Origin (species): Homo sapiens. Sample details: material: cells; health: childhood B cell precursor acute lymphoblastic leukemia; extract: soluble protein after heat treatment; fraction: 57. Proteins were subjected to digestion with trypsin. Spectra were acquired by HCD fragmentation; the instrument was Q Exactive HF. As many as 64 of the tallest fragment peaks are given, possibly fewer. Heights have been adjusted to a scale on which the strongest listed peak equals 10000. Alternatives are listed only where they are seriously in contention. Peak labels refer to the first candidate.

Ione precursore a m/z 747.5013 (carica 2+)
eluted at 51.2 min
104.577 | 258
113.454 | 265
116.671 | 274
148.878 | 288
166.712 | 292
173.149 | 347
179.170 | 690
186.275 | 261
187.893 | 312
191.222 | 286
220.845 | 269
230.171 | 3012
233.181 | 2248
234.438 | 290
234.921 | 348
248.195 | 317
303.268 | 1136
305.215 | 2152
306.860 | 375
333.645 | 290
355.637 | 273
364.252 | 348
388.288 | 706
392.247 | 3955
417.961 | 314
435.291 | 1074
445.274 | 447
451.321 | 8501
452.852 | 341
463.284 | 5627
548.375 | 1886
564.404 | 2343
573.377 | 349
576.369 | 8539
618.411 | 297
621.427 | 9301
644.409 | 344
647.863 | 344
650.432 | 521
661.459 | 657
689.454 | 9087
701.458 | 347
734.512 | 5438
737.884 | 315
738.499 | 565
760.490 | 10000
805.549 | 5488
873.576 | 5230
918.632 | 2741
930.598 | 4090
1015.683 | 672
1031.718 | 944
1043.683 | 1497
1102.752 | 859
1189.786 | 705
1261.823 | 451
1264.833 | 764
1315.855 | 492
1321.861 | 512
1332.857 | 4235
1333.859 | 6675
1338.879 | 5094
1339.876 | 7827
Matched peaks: 451.321: y1+ +K(tmtpro) | 564.404: y2+ +L | 621.427: y3+ +G | 734.512: y4+ +L | 805.549: y5+ +A | 918.632: y6+ +L | 1031.718: y7+ +L | 1102.752: y8+ +A | 392.247: b1+ +(tmtpro)-S | 463.284: b2+ +A | 576.369: b3+ +L | 689.454: b4+ +L | 760.490: b5+ +A | 873.576: b6+ +L | 930.598: b7+ +G | 1043.683: b8+ +L | 445.274: b2-H2O+ | 364.252: a1+ | 435.291: a2+ | 548.375: a3+ | 661.459: a4+ | 1015.683: a8+ | 738.499: p-H2O++ | 305.215: whole tag
Assignment: (tmtpro)-SALLALGLK(tmtpro)
Match confidence: very high, 99%
Lower-ranked matches: none
Modifications: a TMTpro tag on the N-terminus and a TMTpro tag on K9 | Formula: C57[13C]14H126N12[15N]4O17 | Calculated monoisotopic mass: 1492.9838 Da | Precursor mass error: +2.8 ppm | Bond coverage: 8 of 8 | Protein: Splicing factor 3A subunit 3 (SF3A3, Q12874) | Position in protein: 265-273 | Measured neutral mass: 1492.988 Da